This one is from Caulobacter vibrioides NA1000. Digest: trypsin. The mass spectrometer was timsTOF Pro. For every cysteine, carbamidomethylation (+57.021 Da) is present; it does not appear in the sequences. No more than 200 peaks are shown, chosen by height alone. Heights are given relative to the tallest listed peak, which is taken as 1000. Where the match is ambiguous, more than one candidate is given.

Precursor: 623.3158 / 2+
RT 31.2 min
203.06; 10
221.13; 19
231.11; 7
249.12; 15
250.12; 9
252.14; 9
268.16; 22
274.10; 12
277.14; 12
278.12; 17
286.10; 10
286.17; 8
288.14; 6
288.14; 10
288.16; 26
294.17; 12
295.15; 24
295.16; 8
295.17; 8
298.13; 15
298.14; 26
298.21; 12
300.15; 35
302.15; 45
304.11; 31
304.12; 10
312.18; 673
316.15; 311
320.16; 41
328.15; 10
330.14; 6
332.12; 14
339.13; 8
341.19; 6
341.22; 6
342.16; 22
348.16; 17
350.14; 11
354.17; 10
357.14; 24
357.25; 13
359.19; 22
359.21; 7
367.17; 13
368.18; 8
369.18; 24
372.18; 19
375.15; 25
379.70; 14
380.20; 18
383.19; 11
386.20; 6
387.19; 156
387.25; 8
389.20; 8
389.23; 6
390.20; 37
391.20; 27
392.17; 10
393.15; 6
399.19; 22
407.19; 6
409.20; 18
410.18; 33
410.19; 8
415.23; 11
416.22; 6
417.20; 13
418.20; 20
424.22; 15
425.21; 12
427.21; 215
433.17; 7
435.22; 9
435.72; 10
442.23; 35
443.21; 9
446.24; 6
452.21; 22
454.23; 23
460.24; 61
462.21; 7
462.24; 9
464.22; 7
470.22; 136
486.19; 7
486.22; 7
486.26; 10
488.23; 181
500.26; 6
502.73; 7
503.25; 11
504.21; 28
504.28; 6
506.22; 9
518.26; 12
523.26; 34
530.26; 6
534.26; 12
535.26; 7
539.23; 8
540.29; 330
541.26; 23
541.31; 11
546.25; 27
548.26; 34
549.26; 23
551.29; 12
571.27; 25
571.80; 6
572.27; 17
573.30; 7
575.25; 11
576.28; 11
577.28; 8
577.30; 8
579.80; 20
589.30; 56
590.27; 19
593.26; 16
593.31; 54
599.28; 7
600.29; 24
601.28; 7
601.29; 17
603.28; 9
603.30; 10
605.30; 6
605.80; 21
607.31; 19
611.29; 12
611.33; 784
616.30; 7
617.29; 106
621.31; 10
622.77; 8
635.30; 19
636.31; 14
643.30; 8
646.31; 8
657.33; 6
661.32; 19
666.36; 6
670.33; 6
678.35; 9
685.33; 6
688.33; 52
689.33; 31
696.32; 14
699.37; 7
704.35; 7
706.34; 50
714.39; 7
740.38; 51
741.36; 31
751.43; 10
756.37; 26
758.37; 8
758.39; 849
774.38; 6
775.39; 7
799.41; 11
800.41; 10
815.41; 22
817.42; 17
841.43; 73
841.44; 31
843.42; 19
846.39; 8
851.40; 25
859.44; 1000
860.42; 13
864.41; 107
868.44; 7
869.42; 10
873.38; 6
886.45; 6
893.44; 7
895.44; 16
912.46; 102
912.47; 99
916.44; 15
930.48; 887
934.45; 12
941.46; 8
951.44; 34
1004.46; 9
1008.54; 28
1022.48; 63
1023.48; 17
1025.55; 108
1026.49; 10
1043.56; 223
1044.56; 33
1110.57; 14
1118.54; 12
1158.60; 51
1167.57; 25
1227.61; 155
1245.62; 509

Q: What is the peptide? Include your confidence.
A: SDIATFAIDHR
Confidence: near certain

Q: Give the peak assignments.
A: 203.06 (b2) | 221.13 (internal-TF-28) | 231.11 (internal-TF-18) | 249.12 (internal-TF) | 288.16 (a3) | 294.17 (y2-18) | 295.15 (y2-17) | 298.14 (b3-18) | 300.15 (internal-DIA) | 302.15 (internal-ATF-18) | 312.18 (y2) | 316.15 (b3) | 320.16 (internal-ATF) | 359.19 (a4) | 369.18 (b4-18) | 379.70 (y6^2) | 387.19 (b4) | 391.20 (internal-ATFA) | 409.20 (y3-18) | 410.18 (y3-17) | 427.21 (y3) | 460.24 (a5) | 470.22 (b5-18) | 488.23 (b5) | 523.26 (y4-17) | 540.29 (y4) | 579.80 (y10^2) | 607.31 (a6) | 611.33 (y5) | 617.29 (b6-18) | 635.30 (b6) | 688.33 (b7-18) | 689.33 (b7-18 isotope) | 706.34 (b7) | 740.38 (y6-18) | 741.36 (y6-17) | 758.39 (y6) | 841.43 (y7-18) | 859.44 (y7) | 912.47 (y8-18) | 916.44 (b9-18) | 930.48 (y8) | 934.45 (b9) | 1025.55 (y9-18) | 1043.56 (y9) | 1044.56 (y9 isotope) | 1158.60 (y10) | 1245.62 (prec)

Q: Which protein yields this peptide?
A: TonB-dependent receptor (CCNA_00028, A0A0H3C5S7), residues 309 to 319.